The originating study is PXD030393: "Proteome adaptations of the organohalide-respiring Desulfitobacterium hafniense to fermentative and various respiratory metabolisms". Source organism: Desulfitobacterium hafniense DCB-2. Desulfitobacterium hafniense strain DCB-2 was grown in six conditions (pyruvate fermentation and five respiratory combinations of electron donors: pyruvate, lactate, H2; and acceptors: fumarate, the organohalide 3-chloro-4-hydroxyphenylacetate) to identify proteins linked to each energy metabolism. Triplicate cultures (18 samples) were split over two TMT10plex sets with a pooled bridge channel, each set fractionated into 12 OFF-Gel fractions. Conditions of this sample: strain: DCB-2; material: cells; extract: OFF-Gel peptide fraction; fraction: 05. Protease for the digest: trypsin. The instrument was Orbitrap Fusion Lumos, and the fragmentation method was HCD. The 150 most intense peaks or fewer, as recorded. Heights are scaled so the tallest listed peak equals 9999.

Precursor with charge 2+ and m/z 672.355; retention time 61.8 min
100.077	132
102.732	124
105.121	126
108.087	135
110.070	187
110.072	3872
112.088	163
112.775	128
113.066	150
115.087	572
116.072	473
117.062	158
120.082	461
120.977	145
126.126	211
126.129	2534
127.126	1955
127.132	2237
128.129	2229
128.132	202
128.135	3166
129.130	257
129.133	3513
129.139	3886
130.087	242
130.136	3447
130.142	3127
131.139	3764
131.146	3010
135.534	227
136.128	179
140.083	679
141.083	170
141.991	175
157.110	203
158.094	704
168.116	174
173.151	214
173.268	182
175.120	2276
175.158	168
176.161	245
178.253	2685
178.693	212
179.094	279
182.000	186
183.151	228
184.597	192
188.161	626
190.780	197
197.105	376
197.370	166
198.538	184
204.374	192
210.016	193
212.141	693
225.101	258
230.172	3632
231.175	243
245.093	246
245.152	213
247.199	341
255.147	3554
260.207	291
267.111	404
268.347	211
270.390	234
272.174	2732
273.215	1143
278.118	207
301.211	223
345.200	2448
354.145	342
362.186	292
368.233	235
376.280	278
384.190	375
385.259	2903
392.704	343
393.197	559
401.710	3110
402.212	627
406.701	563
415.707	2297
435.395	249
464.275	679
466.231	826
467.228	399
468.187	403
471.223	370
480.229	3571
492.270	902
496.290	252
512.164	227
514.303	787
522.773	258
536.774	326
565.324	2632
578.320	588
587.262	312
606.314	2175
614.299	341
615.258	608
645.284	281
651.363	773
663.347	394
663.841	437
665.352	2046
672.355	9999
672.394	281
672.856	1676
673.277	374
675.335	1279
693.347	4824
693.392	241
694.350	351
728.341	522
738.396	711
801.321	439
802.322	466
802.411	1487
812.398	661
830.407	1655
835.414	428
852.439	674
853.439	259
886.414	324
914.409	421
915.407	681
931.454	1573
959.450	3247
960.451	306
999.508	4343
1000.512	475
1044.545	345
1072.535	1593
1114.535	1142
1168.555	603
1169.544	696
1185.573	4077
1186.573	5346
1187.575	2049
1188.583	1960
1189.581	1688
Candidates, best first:
#1 (+229.16)-DFNSHELPR, 99%
PTMs: a TMT 6/10/11-plex tag on the N-terminus
Formula: C56[13C]4H91N16[15N]O18
Calculated mass: 1342.6833 Da
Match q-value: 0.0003
Protein match: GTP 3',8-cyclase (moaA, B8FNT1)
Location: 163-171
Measured neutral mass: 1342.695 Da
Annotation:
* 110.072 = immonium H
* 112.088 = immonium R-NH3
* 120.082 = immonium F
* 126.126 = reporter
* 126.129 = reporter
* 127.126 = reporter
* 127.132 = reporter
* 128.129 = reporter
* 128.132 = reporter
* 128.135 = reporter
* 129.130 = reporter
* 129.133 = reporter
* 129.139 = reporter
* 130.136 = reporter
* 130.142 = reporter
* 131.139 = reporter
* 131.146 = reporter
* 157.110 = y(1)-H2O+
* 158.094 = y(1)-NH3+
* 175.120 = y(1)+
* 197.105 = internal-SH-CO
* 225.101 = internal-SH
* 230.172 = tag ion
* 231.175 = tag ion iso1
* 255.147 = y(2)-NH3+
* 267.111 = internal-HE
* 272.174 = y(2)+
* 345.200 = b(1)+
* 354.145 = internal-SHE
* 368.233 = y(3)-NH3+
* 385.259 = y(3)+
* 406.701 = b(5)-H2O++
* 415.707 = b(5)++
* 464.275 = a(2)+
* 467.228 = internal-SHEL
* 468.187 = internal-NSHE
* 471.223 = b(6)-H2O++
* 480.229 = b(6)++
* 492.270 = b(2)+
* 496.290 = y(4)-H2O+
* 514.303 = y(4)+
* 536.774 = b(7)++
* 578.320 = a(3)+
* 606.314 = b(3)+
* 651.363 = y(5)+
* 663.347 = prec-H2O++
* 663.841 = prec-NH3++
* 665.352 = a(4)+
* 672.355 = prec++
* 672.856 = prec++ iso1
* 675.335 = b(4)-H2O+
* 693.347 = b(4)+
* 694.350 = b(4)+ iso1
* 738.396 = y(6)+
* 802.411 = a(5)+
* 812.398 = b(5)-H2O+
* 830.407 = b(5)+
* 835.414 = y(7)-NH3+
* 852.439 = y(7)+
* 853.439 = y(7)+ iso1
* 931.454 = a(6)+
* 959.450 = b(6)+
* 960.451 = b(6)+ iso1
* 999.508 = y(8)+
* 1000.512 = y(8)+ iso1
* 1044.545 = a(7)+
* 1072.535 = b(7)+